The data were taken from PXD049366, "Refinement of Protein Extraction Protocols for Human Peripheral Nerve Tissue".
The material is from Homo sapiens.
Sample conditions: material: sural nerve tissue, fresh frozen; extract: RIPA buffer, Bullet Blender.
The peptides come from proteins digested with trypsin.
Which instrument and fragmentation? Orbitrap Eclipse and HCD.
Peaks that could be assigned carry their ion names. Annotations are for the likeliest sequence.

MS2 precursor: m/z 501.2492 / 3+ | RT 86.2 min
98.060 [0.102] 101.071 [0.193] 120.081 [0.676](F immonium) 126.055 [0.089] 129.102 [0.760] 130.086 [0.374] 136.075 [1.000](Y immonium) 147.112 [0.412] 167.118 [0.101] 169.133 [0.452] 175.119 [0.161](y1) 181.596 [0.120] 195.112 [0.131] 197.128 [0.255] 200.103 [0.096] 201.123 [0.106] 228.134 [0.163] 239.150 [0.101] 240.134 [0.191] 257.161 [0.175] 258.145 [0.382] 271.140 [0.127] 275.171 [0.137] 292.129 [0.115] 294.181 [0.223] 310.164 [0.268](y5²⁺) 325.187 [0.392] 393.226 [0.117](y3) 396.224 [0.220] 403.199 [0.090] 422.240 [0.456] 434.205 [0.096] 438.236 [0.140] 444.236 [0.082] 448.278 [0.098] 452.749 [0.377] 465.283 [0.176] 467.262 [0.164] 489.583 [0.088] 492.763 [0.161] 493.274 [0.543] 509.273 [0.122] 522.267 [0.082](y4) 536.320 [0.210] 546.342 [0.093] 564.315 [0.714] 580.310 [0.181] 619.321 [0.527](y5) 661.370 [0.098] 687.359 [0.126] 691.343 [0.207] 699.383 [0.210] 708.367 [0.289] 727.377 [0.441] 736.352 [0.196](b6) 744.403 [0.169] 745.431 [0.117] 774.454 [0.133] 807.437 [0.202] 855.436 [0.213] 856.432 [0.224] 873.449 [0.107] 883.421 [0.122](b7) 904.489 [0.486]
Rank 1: SKIEDYFPEFAR (prob. 90%)
Elemental formula: C70H100N16O21
Precursor mass error: +0.6 ppm
Explained intensity: 20%
Cleavages seen: 5 of 11
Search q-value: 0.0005
Protein: Guanine nucleotide-binding protein G(s) subunit alpha isoforms short (GNAS, P63092)
Location: 306-317
Species: Homo sapiens
Neutral mass: 1500.726 Da